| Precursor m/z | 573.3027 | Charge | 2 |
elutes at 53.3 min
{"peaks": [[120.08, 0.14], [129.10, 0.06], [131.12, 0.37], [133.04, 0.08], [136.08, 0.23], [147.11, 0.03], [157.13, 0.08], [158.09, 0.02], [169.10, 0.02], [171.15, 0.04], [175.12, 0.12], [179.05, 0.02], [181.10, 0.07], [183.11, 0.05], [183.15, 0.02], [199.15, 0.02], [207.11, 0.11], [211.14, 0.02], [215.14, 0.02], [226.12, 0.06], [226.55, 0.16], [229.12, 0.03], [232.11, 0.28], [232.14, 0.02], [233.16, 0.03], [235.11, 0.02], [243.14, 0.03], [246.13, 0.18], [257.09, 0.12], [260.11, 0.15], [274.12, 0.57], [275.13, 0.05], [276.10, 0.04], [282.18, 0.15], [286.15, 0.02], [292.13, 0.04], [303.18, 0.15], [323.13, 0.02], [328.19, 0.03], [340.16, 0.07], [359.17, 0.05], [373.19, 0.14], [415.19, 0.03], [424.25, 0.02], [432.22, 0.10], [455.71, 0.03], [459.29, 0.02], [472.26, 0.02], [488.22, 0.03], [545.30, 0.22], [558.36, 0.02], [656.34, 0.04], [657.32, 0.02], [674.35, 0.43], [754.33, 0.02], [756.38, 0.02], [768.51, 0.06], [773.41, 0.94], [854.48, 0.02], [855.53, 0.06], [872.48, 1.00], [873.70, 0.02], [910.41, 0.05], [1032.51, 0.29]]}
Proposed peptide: IC(cam)VVEIEGAR
Confidence: 99%
Explained intensity: 68% | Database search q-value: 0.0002 | Protein's organism: Fervidobacterium changbaicum | Neutral mass: 1144.591 Da
Assignments: immonium C(cam) at 133.04; y1-NH3 at 158.09; int. VV-CO at 171.15; y1 at 175.12; int. VV at 199.15; int. EI-CO at 215.14; int. VE at 229.12; int. C(cam)V-CO at 232.11; int. EI at 243.14; a2 at 246.13; int. C(cam)V at 260.11; b2 at 274.12; y3-NH3 at 286.15; y3 at 303.18; int. VVE at 328.19; int. C(cam)VV at 359.17; b3 at 373.19; y4-NH3 at 415.19; y4 at 432.22; b4 at 472.26; int. C(cam)VVE at 488.22; y5 at 545.30; y6-H2O at 656.34; y6-NH3 at 657.32; y6 at 674.35; y7 at 773.41; y8 at 872.48; y9 at 1032.51

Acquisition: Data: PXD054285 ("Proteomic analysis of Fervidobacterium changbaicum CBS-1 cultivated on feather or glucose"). Origin (species): Fervidobacterium changbaicum. Experimental condition: strain: CBS-1; genome: CP026721. The digestion used trypsin. The spectra were recorded on Orbitrap Exploris 480.